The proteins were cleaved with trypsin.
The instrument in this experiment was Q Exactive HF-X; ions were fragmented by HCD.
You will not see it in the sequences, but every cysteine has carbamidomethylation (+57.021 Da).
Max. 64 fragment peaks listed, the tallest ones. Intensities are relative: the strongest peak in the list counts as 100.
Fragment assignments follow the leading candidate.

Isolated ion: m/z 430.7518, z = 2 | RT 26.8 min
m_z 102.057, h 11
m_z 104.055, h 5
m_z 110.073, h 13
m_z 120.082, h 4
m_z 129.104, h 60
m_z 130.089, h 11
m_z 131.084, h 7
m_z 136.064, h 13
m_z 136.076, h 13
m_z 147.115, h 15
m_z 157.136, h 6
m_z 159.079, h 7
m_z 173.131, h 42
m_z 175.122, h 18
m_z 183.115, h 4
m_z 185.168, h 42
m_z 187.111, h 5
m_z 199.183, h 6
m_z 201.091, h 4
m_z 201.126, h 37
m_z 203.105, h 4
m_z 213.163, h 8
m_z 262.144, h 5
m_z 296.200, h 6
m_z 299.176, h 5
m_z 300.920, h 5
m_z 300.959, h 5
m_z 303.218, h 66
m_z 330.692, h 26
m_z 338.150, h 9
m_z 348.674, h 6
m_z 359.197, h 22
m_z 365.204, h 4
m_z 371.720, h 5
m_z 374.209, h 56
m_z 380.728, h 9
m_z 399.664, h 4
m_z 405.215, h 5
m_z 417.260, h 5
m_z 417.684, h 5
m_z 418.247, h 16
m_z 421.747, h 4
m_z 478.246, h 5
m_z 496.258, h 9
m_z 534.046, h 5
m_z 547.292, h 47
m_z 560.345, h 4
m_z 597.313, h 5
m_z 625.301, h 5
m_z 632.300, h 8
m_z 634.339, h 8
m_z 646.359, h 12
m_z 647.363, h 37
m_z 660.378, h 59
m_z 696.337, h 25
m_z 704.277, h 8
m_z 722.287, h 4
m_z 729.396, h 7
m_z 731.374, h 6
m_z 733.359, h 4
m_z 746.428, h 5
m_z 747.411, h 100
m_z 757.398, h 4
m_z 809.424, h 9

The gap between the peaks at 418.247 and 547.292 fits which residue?
Between the peaks lies a gap of 129.045, matching glutamate (E), for which the residue mass is 129.043.

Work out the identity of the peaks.
y6 = 747.411; y2 = 303.218; y5 = 660.378; y6^2+ = 374.209; y4 = 547.292; a2 = 173.131; b2 = 201.126; y5^2+ = 330.692; y1 = 175.122; y3 = 418.247; E immonium = 102.057; y6-18 = 729.396; b3-18 = 296.200; precursor-18^2+ = 421.747; b2-18 = 183.115; y6-18^2+ = 365.204

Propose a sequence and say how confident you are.
ISIEDKR
Certainty: 99%
Competing matches: none in contention

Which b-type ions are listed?
b2.

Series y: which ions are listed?
y1, y2, y3, y4, y5 and y6.